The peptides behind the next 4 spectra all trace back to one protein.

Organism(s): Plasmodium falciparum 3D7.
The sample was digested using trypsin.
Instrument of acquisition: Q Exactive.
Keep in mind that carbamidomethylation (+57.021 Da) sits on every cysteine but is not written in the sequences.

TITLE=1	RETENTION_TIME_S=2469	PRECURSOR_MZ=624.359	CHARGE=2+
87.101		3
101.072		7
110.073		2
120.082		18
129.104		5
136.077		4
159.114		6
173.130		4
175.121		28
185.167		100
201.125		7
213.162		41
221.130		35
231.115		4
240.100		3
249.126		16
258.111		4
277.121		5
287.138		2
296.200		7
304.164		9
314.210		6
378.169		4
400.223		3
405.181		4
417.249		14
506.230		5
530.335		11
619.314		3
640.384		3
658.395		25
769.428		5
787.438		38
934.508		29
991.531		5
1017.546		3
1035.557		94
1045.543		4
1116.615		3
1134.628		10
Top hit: IVTFEQILER, probability 90%
Identified fragments: Q immonium 101.07 | F immonium 120.08 | int(VT-CO) 173.13 | y1 175.12 | a2 185.17 | int(VT) 201.13 | b2 213.16 | int(TF-CO) 221.13 | int(TF-H2O) 231.12 | int(EQ-H2O) 240.10 | int(TF) 249.13 | int(EQ) 258.11 | int(FE) 277.12 | y2-NH3 287.14 | b3-H2O 296.20 | y2 304.16 | b3 314.21 | int(TFE) 378.17 | y3-NH3 400.22 | int(FEQ) 405.18 | y3 417.25 | int(TFEQ) 506.23 | y4 530.34 | y5-H2O 640.38 | y5 658.40 | y6-H2O 769.43 | y6 787.44 | y7 934.51 | y8-H2O 1017.55 | y8 1035.56 | y9-H2O 1116.62 | y9 1134.63

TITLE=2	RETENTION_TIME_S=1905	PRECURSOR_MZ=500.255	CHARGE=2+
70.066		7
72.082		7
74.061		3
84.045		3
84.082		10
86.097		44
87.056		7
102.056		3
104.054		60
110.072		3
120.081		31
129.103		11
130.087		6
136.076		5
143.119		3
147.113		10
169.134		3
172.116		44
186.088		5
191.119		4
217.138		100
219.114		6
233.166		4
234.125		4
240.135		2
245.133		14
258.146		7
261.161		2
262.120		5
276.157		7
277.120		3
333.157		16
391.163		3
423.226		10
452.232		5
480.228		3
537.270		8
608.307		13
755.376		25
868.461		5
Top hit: MLFANFEK, probability 90%
Identified fragments: E-H2O immonium 84.05 | K-NH3 immonium 84.08 | L/I immonium 86.10 | N immonium 87.06 | E immonium 102.06 | M immonium 104.05 | F immonium 120.08 | y1-H2O 129.10 | y1-NH3 130.09 | y1 147.11 | int(AN) 186.09 | int(FA-CO) 191.12 | a2 217.14 | int(FA) 219.11 | int(LF-CO) 233.17 | int(NF-CO) 234.13 | b2 245.13 | y2-H2O 258.15 | int(LF) 261.16 | int(NF) 262.12 | y2 276.16 | int(FE) 277.12 | int(FAN) 333.16 | int(NFE) 391.16 | y3 423.23 | int(FANF) 480.23 | y4 537.27 | y5 608.31 | y6 755.38 | y7 868.46

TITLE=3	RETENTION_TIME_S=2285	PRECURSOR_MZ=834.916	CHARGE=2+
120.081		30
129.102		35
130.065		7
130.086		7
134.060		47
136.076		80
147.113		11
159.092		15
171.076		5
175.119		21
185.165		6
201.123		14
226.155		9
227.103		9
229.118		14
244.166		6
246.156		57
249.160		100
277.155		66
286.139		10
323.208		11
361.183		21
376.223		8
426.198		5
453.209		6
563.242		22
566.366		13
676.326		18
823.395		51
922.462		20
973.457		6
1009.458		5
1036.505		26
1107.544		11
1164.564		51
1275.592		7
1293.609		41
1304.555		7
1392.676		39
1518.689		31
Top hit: YIVEGANVFISDDAR, probability 99%
Identified fragments: F immonium 120.08 | Y immonium 136.08 | y1 175.12 | int(IS) 201.12 | int(VE) 229.12 | y2 246.16 | a2 249.16 | b2 277.16 | int(VEG) 286.14 | y3 361.18 | b3 376.22 | y5 563.24 | y6 676.33 | y7 823.40 | y8 922.46 | y9 1036.51 | y10 1107.54 | y11 1164.56 | y12-H2O 1275.59 | y12 1293.61 | y13 1392.68

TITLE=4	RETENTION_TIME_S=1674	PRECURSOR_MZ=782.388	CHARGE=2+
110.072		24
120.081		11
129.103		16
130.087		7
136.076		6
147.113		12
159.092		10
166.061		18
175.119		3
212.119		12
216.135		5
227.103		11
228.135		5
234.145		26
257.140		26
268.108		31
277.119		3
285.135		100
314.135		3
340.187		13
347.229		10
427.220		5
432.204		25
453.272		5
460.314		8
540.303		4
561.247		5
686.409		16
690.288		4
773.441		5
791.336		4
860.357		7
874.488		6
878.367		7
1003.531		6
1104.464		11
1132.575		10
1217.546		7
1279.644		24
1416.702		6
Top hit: FHFEETSPELISK, probability 99%
Identified fragments: H immonium 110.07 | F immonium 120.08 | y1-H2O 129.10 | y1-NH3 130.09 | y1 147.11 | y2-H2O 216.14 | int(PE) 227.10 | y2 234.15 | a2 257.14 | int(FE) 277.12 | b2 285.14 | int(SPE) 314.14 | int(PEL) 340.19 | y3 347.23 | int(SPEL) 427.22 | b3 432.20 | int(PELI) 453.27 | y4 460.31 | int(PELIS) 540.30 | b4 561.25 | y6 686.41 | b5 690.29 | y7 773.44 | b6 791.34 | b7-H2O 860.36 | y8 874.49 | b7 878.37 | y9 1003.53 | b9 1104.46 | y10 1132.58 | b10 1217.55 | y11 1279.64 | y12 1416.70

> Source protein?
Glutamate dehydrogenase, putative (PF3D7_0802000, Q8IAM0).

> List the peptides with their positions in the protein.
FHFEETSPELISK (70-82), MLFANFEK (431-438), YIVEGANVFISDDAR (1119-1133), IVTFEQILER (1343-1352).

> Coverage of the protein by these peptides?
3% (46 of 1397 residues).